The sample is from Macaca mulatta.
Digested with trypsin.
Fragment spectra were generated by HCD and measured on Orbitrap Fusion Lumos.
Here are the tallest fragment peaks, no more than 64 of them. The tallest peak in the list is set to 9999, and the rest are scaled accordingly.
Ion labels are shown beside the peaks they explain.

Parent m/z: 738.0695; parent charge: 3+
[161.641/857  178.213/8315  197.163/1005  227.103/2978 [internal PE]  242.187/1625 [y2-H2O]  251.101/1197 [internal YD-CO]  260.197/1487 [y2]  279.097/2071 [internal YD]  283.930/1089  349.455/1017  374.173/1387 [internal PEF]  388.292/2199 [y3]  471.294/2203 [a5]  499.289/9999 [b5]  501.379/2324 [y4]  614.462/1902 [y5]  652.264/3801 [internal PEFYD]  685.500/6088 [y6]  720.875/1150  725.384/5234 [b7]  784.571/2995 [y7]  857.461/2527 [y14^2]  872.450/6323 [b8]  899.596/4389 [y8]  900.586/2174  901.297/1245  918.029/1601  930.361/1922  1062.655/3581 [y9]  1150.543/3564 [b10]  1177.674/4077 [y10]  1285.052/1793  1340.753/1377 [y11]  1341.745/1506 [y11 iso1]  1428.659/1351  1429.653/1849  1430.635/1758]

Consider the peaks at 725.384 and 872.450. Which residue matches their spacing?
A difference of 147.066 is observed; it matches phenylalanine (F), residue mass 147.068.

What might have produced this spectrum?
KEAGIPEFYDYDVALIKLK
Confidence: 99%
Close rivals: none in contention

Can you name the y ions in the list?
y2, y3, y4, y5, y6, y7, y8, y9, y10, y11 and y14.